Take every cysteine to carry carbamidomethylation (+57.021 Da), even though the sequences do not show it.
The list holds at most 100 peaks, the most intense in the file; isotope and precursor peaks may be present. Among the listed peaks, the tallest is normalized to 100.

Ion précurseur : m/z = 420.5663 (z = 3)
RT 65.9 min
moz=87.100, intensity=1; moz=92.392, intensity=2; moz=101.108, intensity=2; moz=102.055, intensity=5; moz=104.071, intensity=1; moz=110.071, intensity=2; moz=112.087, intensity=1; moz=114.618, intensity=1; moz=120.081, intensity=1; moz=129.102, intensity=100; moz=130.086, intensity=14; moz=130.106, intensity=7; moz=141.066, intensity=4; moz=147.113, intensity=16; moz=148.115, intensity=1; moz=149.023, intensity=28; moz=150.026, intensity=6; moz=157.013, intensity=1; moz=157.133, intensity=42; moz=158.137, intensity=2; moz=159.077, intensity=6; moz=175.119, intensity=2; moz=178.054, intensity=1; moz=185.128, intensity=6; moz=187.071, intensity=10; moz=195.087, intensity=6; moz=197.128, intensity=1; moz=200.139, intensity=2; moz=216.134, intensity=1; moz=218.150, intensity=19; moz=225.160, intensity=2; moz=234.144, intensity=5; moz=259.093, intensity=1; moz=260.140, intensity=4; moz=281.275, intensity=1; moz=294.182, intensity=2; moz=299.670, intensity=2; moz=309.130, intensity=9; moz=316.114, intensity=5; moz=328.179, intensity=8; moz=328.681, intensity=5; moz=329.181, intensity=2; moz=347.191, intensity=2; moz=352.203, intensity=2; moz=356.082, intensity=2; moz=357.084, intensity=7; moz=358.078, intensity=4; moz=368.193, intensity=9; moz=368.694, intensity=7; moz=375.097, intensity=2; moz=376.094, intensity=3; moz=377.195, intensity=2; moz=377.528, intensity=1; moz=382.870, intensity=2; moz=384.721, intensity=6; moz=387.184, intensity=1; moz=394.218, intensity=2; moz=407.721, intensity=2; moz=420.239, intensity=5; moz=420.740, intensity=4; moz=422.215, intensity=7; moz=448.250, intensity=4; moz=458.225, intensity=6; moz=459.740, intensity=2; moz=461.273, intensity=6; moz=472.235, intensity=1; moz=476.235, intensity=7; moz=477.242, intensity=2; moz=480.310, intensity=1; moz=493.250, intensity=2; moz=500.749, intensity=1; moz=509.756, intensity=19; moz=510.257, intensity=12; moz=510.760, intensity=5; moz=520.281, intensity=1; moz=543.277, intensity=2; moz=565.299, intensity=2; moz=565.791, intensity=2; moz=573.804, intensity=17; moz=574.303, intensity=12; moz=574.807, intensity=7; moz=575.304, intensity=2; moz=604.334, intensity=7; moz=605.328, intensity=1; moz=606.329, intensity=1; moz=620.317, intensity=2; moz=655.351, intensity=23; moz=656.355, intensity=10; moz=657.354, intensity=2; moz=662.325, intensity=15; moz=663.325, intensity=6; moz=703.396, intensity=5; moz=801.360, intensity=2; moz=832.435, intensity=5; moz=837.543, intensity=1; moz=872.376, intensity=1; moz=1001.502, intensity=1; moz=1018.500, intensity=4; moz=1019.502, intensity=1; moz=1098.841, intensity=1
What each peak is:
Imm-K	101.108
Imm-E	102.055
y1-H2O	129.102
y1-NH3	130.086
y1-H2O M+1	130.106
y1	147.113
y1 M+1	148.115
y2-H2O	200.139
y2	218.150
b2-NH3	225.160
int. GEE	316.114
y3-H2O	329.181
y3	347.191
y6++	352.203
y10+++	382.870
int. KEE	387.184
y7-H2O++	407.721
b8-H2O++	448.250
y4-H2O	458.225
y8-H2O++	472.235
y4	476.235
y4 M+1	477.242
y9-H2O++	500.749
y9++	509.756
y9++ M+1	510.257
y9++ M+2	510.760
y10++	573.804
y10++ M+1	574.303
y10++ M+2	574.807
y10++ M+3	575.304
y5	604.334
y6	703.396
y7	832.435
y9	1018.500
y9 M+1	1019.502
Putative peptide: IKGEEVKEEAK, very strong, 99%
Mods: none
Mass error: +0.1 ppm
Explained intensity: 49%
Backbone bonds with an ion: 9 of 10
Source protein: Signal recognition particle receptor FtsY (ftsY, A0ABD7CCX3)
Protein positions: 12-22
Measured neutral mass: 1258.677 Da
Residues the ladder does not order: G3-E4

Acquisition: Protein digestion was performed with trypsin.